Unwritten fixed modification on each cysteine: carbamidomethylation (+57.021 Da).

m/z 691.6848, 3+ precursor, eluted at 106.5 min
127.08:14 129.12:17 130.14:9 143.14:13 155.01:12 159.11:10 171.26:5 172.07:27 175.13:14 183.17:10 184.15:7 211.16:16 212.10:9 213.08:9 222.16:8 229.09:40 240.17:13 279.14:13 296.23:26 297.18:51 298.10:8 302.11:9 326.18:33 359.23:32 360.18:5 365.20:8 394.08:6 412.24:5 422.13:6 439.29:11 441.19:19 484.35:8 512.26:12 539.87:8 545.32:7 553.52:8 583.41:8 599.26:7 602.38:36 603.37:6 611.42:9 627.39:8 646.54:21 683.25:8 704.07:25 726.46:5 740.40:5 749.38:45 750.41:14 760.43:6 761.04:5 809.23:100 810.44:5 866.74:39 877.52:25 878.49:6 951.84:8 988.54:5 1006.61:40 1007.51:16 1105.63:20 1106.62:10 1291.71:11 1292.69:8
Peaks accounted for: 175.13 y1 +R, 359.23 y3 +AL, 545.32 y5 +AD, 602.38 y6 +G, 749.38 y7 +F, 877.52 y8 +K, 1006.61 y9 +E, 1105.63 y10 +V, 553.52 y10 2+, 1291.71 y11 +W, 646.54 y11 2+, 704.07 y12 2+ +D, 760.43 y13 2+ +L, 809.23 y14 2+ +P, 539.87 y14 3+, 866.74 y15 2+ +D, 951.84 y17 2+ +GI, 172.07 b2 +GN, 229.09 b3 +G, 599.26 b11 2+, 988.54 y9-H2O, 155.01 b2-NH3, 211.16 b3-H2O, 439.29 y8 2+ or b5-H2O, 159.11 immonium W, 360.18 y3 iso1, 603.37 y6 iso1, 750.41 y7 iso1, 878.49 y8 iso1, 1007.51 y9 iso1, 1106.62 y10 iso1, 1292.69 y11 iso1
Likeliest peptide: GNGIDPLDWVEKFGADALR
ID confidence: near certain, 99%
Lower-ranked matches: none
Monoisotopic mass: 2072.0327 Da
Bonds covered: 15 of 18
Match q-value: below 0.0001
Observed mass: 2072.033 Da

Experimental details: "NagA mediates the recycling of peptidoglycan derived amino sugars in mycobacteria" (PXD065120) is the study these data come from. Species sampled: Mycolicibacterium smegmatis. The enzyme used for digestion was trypsin. The experiment used Orbitrap Fusion as its mass spectrometer. Fragment masses are of low resolution, good to about 0.5 m/z.